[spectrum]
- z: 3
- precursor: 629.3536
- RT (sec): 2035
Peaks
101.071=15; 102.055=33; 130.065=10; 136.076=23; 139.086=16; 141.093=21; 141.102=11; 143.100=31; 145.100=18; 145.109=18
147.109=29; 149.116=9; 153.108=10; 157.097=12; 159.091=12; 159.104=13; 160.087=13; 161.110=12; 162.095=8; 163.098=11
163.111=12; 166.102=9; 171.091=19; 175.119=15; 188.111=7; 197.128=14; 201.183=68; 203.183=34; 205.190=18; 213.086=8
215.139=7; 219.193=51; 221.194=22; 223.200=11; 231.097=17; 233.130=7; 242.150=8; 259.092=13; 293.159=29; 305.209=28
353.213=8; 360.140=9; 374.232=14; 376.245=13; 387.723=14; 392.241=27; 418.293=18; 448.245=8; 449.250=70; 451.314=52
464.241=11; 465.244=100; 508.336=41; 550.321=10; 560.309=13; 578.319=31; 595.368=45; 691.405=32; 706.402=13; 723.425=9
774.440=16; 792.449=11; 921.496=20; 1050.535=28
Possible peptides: {"[iTRAQ8plex]-SWLTEELQSGK[iTRAQ8plex]": "firm"}
PTMs: an iTRAQ 8-plex tag on the N-terminus and an iTRAQ 8-plex tag on K11
Theoretical neutral mass: 1885.0407 Da
Precursor error: -0.9 ppm
Matched intensity: 34%
Bond coverage: 10 of 10
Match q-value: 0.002
Protein: Putative methyltransferase (MAE_59960, B0JJW4)
Location: 216-226
Protein's organism: Microcystis aeruginosa
Residues whose order the peaks leave open: none
Peak assignments:
451.314: y1
595.368: y3
508.336: y2
102.055: imm(E)
691.405: b3
578.319: b2
305.209: cleaved tag
1050.535: b6
392.241: b1
921.496: b5
774.440: b4-H2O
101.071: imm(Q)
706.402: y4-NH3
560.309: b2-H2O
159.091: imm(W)
792.449: b4
550.321: a2
723.425: y4
360.140: internal TEE
353.213: y4-H2O²⁺

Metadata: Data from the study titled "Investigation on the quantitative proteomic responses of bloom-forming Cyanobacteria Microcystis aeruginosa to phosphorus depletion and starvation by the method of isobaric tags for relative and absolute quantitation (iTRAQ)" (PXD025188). Species of origin: Microcystis aeruginosa. The study asks how phosphorus limitation changes the proteome of the bloom-forming cyanobacterium Microcystis aeruginosa FACHB-905 and its microcystin production. Cultures were grown for 7 days at 5.4, 0.054 or 0 mg/L phosphorus, and biological replicates were combined in one 8-plex iTRAQ experiment. The runs are the 15 SCX fractions of that single labelled mixture. Cells ground in liquid nitrogen, TCA/acetone precipitation, SDT lysis, FASP trypsin digestion, 8-plex iTRAQ labelling, pooled, SCX fractionation into 15 fractions, C18 nanoLC-MS/MS (60 min) on Q Exactive, positive mode, top-10 HCD. Sample conditions: strain: FACHB-905; material: cells; medium: BG-11 with varied phosphorus; time: 7 days; mixed conditions: phosphorus 5.4 mg/L (2 replicates), 0.054 mg/L (3 replicates), 0 mg/L (3 replicates); fraction: SCX fraction 7. Enzyme: trypsin. The mass spectrometer used was Q Exactive HF, with HCD as the fragmentation method.